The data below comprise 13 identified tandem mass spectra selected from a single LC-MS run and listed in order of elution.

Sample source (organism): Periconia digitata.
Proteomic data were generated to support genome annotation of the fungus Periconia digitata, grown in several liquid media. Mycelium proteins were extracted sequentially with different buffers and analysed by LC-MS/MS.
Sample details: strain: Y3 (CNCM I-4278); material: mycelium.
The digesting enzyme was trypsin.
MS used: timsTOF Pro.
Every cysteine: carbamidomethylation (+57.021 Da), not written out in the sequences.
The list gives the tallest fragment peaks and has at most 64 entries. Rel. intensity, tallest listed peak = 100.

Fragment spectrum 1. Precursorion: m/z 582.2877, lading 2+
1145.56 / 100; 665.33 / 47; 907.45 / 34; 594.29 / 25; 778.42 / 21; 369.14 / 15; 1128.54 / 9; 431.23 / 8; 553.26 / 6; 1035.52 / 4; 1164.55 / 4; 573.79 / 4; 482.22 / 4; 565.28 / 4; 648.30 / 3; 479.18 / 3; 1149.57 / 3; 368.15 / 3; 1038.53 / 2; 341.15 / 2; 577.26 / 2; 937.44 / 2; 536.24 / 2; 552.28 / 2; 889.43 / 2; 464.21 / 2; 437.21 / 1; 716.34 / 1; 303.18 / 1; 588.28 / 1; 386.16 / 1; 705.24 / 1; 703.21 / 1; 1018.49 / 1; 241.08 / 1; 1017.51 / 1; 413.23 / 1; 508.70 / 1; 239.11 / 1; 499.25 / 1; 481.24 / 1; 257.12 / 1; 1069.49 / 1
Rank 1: QQELAYQQR
Confidence: 0.99
Elemental formula: C49H78N16O17
Precursor error: -10.5 ppm
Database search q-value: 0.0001
Protein: DUF1690-domain-containing protein (PDIGIT_LOCUS12693, A0A9W4UMP8)
Measured neutral mass: 1162.561 Da
Fragment annotation: 665.33 y5, 907.45 y7, 594.29 y4, 778.42 y6, 369.14 b3-NH3, 431.23 y3, 553.26 b5-NH3, 1035.52 y8, 482.22 b4-NH3, 648.30 y5-NH3, 368.15 b3-H2O, 577.26 y4-NH3, 552.28 b5-H2O, 889.43 y7-H2O, 303.18 y2, 386.16 b3, 1018.49 y8-NH3, 1017.51 y8-H2O, 239.11 b2-H2O, 499.25 b4, 481.24 b4-H2O, 257.12 b2

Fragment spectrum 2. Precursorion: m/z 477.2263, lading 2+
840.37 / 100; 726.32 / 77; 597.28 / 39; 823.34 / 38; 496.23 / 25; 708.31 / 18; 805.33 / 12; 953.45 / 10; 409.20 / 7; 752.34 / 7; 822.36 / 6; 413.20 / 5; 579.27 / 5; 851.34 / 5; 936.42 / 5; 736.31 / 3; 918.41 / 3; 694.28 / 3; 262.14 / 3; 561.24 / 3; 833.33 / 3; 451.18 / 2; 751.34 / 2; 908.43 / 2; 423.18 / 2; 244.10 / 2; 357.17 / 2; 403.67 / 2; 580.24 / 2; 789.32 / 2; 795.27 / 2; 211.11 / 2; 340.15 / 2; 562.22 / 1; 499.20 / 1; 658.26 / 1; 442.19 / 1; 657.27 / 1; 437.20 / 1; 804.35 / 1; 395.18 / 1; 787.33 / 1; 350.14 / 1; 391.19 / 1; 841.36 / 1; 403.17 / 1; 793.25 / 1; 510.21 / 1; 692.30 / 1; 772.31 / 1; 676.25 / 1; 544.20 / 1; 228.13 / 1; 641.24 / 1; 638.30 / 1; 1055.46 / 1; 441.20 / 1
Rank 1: LNETSFDK
Confidence: 0.99
Elemental formula: C41H64N10O16
Precursor error: -12.7 ppm
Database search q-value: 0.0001
Protein: Translationally-controlled tumor protein homolog (PDIGIT_LOCUS9633, A0A9W4XQ00)
Measured neutral mass: 952.438 Da
Fragment annotation: 840.37 y7, 726.32 y6, 597.28 y5, 823.34 y7-NH3, 496.23 y4, 708.31 y6-H2O, 953.45 p, 409.20 y3, 822.36 y7-H2O, 579.27 y5-H2O, 262.14 y2, 357.17 b3, 211.11 b2-NH3, 340.15 b3-NH3, 391.19 y3-H2O, 228.13 b2, 441.20 b4-NH3

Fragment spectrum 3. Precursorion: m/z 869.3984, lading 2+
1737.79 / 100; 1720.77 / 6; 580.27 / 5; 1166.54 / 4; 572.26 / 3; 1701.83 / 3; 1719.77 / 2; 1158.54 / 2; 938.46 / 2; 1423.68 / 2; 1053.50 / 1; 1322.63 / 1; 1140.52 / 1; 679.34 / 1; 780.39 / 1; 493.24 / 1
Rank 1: AGGETGVNNSATVSSMQK
Confidence: 0.90
Elemental formula: C68H116N22O29S
Precursor error: -10.2 ppm
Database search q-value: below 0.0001
Protein: Membrane insertase YidC/Oxa/ALB C-terminal domain-containing protein (PDIGIT_LOCUS2629, A0A9W4U493)
Measured neutral mass: 1736.782 Da
Fragment annotation: 1737.79 p, 580.27 y5, 1166.54 y11, 572.26 b7, 1158.54 b13, 938.46 y9, 1423.68 y14, 1322.63 y13, 1140.52 b13-H2O, 679.34 y6, 780.39 y7, 493.24 y4

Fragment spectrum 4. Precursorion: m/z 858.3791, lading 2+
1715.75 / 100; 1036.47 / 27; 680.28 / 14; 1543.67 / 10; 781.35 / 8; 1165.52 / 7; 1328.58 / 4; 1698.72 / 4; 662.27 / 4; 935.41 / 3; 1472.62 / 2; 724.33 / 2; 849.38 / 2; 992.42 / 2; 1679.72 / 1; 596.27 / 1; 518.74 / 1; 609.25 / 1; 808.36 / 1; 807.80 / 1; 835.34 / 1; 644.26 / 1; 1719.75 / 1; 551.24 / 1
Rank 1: TAAGSYEPSAGGAGGYSGR
Confidence: 0.90
Elemental formula: C71H106N22O28
Precursor error: -6.4 ppm
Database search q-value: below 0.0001
Protein: Uncharacterized protein (PDIGIT_LOCUS13588, A0A9W4UTF6)
Measured neutral mass: 1714.744 Da
Fragment annotation: 1715.75 p, 1036.47 y12, 680.28 b7, 1543.67 y17, 781.35 y9, 1165.52 y13, 1328.58 y14, 662.27 b7-H2O, 935.41 b10, 1472.62 y16, 724.33 y8, 849.38 p-H2O++, 992.42 b11, 596.27 y6, 518.74 y12++, 551.24 b6

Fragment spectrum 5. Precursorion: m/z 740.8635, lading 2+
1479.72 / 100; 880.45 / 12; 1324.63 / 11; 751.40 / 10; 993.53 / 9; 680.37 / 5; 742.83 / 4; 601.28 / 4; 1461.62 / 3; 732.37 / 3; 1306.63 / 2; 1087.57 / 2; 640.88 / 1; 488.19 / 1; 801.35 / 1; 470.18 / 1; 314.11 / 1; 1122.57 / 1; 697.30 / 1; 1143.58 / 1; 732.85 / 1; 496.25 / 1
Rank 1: GVDSEIEAPEHGLK
Confidence: 0.90
Elemental formula: C63H101N17O24
Precursor error: -5.5 ppm
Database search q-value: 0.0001
Protein: Mitochondrial carnitine/acylcarnitine carrier protein (PDIGIT_LOCUS12117, A0A9W4UN18)
Measured neutral mass: 1479.712 Da
Fragment annotation: 880.45 y8, 1324.63 y12, 751.40 y7, 993.53 y9, 680.37 y6, 601.28 b6, 1306.63 y12-H2O, 488.19 b5, 801.35 b8, 470.18 b5-H2O, 1122.57 y10

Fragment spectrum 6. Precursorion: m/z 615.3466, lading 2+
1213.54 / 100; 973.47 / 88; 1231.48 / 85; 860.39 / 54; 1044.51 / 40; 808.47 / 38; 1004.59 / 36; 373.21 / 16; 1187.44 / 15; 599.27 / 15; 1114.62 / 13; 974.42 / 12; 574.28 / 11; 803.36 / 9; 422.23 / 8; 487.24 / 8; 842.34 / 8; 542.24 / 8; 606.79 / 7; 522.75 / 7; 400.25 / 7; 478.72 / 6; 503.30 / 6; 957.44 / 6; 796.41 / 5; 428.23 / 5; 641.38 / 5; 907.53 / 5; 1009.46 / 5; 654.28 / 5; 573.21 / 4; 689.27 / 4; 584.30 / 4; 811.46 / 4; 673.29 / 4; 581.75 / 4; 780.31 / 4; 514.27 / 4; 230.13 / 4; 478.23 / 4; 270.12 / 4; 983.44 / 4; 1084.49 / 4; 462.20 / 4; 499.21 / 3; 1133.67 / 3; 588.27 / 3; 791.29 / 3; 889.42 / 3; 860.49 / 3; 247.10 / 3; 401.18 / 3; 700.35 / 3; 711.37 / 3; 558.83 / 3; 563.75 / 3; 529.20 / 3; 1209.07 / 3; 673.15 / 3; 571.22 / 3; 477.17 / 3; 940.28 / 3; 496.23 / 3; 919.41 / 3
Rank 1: PQPVPAPVPTAR
Confidence: 0.90
Elemental formula: C56H92N16O15
Precursor error: -11.5 ppm
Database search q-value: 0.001
Protein: INO80 complex subunit F domain-containing protein (PDIGIT_LOCUS7579, A0A9W4XK36)
Measured neutral mass: 1228.679 Da
Fragment annotation: 808.47 y8, 1004.59 y10, 1114.62 y11-H2O, 422.23 b4, 907.53 y9

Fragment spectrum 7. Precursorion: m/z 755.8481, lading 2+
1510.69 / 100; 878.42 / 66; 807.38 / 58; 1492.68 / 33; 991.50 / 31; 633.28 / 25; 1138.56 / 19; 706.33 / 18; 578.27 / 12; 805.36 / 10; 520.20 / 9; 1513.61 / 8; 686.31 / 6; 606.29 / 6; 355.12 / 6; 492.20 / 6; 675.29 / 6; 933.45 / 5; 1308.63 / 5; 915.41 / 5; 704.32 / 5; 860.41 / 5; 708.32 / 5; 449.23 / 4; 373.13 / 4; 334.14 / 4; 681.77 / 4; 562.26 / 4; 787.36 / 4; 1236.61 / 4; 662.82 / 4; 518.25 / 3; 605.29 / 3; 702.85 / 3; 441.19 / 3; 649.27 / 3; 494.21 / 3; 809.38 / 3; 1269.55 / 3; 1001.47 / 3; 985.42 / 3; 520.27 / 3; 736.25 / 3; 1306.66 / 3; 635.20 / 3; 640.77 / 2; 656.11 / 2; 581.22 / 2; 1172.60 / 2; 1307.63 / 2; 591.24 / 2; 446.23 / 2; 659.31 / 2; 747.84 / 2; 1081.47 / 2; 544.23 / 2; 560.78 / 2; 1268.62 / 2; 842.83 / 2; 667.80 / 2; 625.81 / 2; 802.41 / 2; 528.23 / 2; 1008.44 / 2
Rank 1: ADGEFLATGAESNTK
Confidence: 0.99
Elemental formula: C63H99N17O26
Precursor error: -8.6 ppm
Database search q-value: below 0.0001
Protein: DUF866 domain-containing protein (PDIGIT_LOCUS1427, A0A9W4U377)
Measured neutral mass: 1509.682 Da
Fragment annotation: 1510.69 p, 878.42 y9, 807.38 y8, 991.50 y10, 633.28 b6, 1138.56 y11, 706.33 y7, 578.27 y5, 805.36 b8, 520.20 b5, 686.31 b7-H2O, 355.12 b4-H2O, 933.45 b10, 915.41 b10-H2O, 704.32 b7, 860.41 y9-H2O, 449.23 y4, 373.13 b4, 334.14 GEF internal, 787.36 b8-H2O, 662.82 y13++, 605.29 a6, 1307.63 y13-NH3, 560.78 y11-H2O++

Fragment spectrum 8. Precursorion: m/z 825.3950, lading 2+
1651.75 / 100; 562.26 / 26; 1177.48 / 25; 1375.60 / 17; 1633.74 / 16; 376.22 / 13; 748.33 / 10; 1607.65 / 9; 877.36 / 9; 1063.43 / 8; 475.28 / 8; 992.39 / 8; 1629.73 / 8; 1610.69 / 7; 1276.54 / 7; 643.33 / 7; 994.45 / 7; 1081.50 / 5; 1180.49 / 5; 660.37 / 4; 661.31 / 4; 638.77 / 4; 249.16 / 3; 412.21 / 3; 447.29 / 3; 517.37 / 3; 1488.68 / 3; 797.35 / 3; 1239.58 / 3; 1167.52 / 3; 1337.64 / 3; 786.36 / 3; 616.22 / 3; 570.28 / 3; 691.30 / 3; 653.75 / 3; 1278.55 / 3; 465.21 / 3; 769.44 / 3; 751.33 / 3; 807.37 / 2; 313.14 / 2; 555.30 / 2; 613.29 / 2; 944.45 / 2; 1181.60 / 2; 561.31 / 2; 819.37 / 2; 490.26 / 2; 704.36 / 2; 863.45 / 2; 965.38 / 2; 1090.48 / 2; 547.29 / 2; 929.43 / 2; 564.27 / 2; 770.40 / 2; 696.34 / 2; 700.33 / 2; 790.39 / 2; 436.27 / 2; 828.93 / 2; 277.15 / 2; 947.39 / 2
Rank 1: (+42.01)-AAQVASSGNTGGGNAAFK
Confidence: 0.90
Elemental formula: C68H108N22O26
Precursor error: -3.1 ppm
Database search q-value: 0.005
Protein: T-complex protein 1 subunit delta (PDIGIT_LOCUS4559, A0A9W4U8Y1)
Measured neutral mass: 1648.775 Da
Fragment annotation: 412.21 b4, 1167.52 y13, 1337.64 y15, 570.28 b6, 313.14 b3, 929.43 b10, 696.34 b8-H2O, 277.15 y2-NH3
Likely interfering peptide: YLVVNADEGEPGTCK [z=2] - 376.22 b3, 465.21 y4, 562.26 y5, 660.37 b6, 691.30 y6, 748.33 y7, 877.36 y8, 992.39 y9, 1063.43 y10, 1375.60 y13, 1488.68 y14

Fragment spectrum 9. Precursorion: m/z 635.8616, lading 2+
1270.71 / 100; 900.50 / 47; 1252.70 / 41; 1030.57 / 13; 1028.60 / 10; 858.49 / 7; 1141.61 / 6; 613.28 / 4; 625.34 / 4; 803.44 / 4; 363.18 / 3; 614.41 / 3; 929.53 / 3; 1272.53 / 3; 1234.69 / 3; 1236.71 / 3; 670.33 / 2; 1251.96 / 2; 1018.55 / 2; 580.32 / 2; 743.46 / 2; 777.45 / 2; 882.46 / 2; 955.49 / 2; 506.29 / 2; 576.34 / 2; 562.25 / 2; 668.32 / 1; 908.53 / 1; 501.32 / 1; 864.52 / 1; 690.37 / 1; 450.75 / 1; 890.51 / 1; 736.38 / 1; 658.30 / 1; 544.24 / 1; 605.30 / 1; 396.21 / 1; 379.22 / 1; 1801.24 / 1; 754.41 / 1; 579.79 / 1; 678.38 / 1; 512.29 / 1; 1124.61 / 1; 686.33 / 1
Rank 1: ELKPLDVISEK
Confidence: 0.99
Elemental formula: C57H99N13O19
Precursor error: -7.4 ppm
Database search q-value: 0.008
Protein: Cysteine dioxygenase (PDIGIT_LOCUS6089, A0A9W4UCA6)
Measured neutral mass: 1269.709 Da
Fragment annotation: 1270.71 p, 900.50 y8, 1028.60 y9, 803.44 y7, 363.18 y3, 777.45 b7-H2O, 506.29 y9-NH3++, 908.53 b8, 690.37 y6, 450.75 y8++, 678.38 b6-H2O, 1124.61 b10

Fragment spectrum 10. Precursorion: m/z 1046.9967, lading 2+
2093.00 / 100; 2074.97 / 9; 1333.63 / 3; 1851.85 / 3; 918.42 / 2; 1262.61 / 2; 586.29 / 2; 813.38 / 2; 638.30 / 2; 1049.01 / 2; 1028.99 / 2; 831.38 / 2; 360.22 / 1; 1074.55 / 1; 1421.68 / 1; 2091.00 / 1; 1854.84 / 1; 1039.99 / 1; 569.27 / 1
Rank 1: QIWASSSASTDDVQSAVAAAK
Confidence: 0.90
Elemental formula: C88H141N25O34
Precursor error: -13.6 ppm
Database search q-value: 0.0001
Protein: Aldehyde dehydrogenase domain-containing protein (PDIGIT_LOCUS7924, A0A9W4UF56)
Measured neutral mass: 2091.979 Da
Fragment annotation: 2093.00 p, 1333.63 y14, 1851.85 y19, 918.42 b9, 1262.61 y13, 586.29 b5, 813.38 b8-H2O, 360.22 y4, 1074.55 y11, 569.27 b5-NH3

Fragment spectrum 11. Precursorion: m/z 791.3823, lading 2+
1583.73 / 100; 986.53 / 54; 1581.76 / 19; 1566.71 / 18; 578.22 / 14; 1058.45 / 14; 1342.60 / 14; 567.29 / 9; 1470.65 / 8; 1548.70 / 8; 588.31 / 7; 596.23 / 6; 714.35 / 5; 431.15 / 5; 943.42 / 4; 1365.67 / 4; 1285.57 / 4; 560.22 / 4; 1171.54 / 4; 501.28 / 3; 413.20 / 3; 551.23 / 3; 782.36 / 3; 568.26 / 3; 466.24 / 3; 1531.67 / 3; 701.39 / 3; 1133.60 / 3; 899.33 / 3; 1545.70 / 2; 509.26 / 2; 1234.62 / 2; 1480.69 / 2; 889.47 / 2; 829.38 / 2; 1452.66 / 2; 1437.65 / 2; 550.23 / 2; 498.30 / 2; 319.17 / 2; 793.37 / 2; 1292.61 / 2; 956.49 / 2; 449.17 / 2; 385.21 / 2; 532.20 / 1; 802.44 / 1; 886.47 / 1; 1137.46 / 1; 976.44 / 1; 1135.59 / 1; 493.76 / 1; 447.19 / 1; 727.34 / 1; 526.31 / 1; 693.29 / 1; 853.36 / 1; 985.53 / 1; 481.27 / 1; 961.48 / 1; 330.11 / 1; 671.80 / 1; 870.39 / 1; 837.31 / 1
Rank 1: ESMTFPSTLSPTQR
Confidence: 0.99
Elemental formula: C67H108N18O24S
Precursor error: -0.3 ppm
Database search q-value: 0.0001
Protein: R3H domain protein (PDIGIT_LOCUS6421, A0A9W4UBQ0)
Measured neutral mass: 1580.750 Da
Fragment annotation: 986.53 y9, 1581.76 p, 578.22 b5-H2O, 588.31 y5, 596.23 b5, 431.15 b4-H2O, 1365.67 y12, 501.28 y4, 782.36 p-H2O++, 701.39 y6, 1133.60 y10, 889.47 y8, 449.17 b4, 802.44 y7, 976.44 b9-H2O, 493.76 y9++, 693.29 b6, 330.11 b3-H2O

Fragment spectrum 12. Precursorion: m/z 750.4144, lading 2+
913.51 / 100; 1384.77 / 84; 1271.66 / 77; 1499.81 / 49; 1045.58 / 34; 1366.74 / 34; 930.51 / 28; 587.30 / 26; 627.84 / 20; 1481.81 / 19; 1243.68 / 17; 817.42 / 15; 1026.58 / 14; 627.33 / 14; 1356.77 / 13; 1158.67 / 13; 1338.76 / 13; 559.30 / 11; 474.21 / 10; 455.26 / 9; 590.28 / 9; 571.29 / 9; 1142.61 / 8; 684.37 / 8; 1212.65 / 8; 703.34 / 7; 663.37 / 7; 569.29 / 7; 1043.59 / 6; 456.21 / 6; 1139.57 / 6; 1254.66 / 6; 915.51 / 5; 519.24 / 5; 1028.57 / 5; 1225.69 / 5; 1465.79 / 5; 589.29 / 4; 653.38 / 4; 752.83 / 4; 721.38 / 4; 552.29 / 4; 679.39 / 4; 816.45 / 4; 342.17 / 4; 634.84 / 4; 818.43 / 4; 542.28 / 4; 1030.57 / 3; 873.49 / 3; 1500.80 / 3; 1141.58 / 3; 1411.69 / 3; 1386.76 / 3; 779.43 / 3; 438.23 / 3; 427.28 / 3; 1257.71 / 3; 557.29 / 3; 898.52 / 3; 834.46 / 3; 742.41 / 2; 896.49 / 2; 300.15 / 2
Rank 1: SSLGEIPILASEQR
Confidence: 0.90
Elemental formula: C64H110N18O23
Precursor error: +10.1 ppm
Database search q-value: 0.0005
Protein: Coatomer subunit beta (PDIGIT_LOCUS931, A0A9W4U2C7)
Measured neutral mass: 1498.814 Da
Fragment annotation: 913.51 y8, 587.30 b6, 1026.58 y9, 559.30 a6, 474.21 b5, 590.28 y5, 1212.65 y11, 663.37 y12++, 569.29 b6-H2O, 519.24 y4, 816.45 y7, 300.15 LGE internal

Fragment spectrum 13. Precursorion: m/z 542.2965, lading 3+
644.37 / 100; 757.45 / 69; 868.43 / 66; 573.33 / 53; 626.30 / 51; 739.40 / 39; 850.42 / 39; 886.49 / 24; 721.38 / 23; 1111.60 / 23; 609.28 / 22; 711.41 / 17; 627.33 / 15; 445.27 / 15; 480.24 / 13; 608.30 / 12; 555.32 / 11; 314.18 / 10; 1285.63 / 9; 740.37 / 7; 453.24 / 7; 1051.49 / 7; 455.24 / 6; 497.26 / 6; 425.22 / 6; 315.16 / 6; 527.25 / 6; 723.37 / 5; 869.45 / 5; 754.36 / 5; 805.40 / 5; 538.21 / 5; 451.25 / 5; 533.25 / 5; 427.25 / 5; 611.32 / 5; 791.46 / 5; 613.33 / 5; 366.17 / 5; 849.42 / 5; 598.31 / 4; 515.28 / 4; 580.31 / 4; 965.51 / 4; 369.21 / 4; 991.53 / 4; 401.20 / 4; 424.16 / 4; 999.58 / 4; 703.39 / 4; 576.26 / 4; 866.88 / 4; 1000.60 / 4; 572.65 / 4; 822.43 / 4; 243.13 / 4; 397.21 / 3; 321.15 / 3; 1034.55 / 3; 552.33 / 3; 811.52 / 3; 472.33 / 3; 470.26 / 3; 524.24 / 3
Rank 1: QPSALELEIAQIQGK
Confidence: 0.99
Elemental formula: C71H121N19O24
Precursor error: -9.5 ppm
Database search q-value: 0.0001
Protein: Flavodoxin-like domain-containing protein (PDIGIT_LOCUS4620, A0A9W4U8N4)
Measured neutral mass: 1623.868 Da
Fragment annotation: 644.37 y6, 757.45 y7, 868.43 b8, 573.33 y5, 626.30 b6, 739.40 b7, 850.42 b8-H2O, 886.49 y8, 721.38 b7-H2O, 1111.60 y10-NH3, 609.28 b6-NH3, 627.33 y6-NH3, 445.27 y4, 480.24 b5-NH3, 608.30 b6-H2O, 314.18 y6-NH3++, 497.26 b5, 315.16 y3-NH3, 427.25 ALEL internal, 366.17 b4-H2O, 369.21 PSAL internal, 999.58 y9, 1034.55 b10-H2O